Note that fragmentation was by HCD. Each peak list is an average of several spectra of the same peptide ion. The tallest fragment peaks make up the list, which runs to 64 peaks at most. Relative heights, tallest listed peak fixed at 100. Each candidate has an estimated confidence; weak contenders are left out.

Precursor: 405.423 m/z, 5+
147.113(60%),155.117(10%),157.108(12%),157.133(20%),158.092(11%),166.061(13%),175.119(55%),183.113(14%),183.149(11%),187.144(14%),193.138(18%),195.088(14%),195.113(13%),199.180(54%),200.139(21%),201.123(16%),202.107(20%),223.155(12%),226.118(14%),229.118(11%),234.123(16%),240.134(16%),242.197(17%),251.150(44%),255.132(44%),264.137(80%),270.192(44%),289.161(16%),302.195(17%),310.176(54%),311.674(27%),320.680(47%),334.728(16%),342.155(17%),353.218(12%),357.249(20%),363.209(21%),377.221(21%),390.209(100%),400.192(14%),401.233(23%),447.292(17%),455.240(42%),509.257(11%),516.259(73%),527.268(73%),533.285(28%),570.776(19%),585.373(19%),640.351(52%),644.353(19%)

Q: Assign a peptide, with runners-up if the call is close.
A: RLMDKVENGNIILHTNR
Match confidence: almost certain
Other candidates: none close

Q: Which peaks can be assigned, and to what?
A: y1-H2O 157.108, y1-NH3 158.092, y1 175.119, int VE-CO 201.123, int LH-CO 223.155, int VE 229.118, a2 242.197, int LH 251.150, y4-H2O++ 255.132, y4++ 264.137, b2 270.192, y2 289.161, y5-H2O++ 311.674, y5++ 320.680, b6-H2O++ 363.209, y6++ 377.221, y3 390.209, b3 401.233, y4-H2O 509.257, b4 516.259, y4 527.268, b10-NH3++ 570.776, y5 640.351, b5 644.353

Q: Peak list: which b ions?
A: b2, b3, b4 and b5.

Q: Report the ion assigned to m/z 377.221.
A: Ion y6++ is the peak at m/z 377.221: the last 6 residues (ILHTNR), charge 2+.

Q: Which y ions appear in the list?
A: y1, y2, y3, y4, y5 and y6.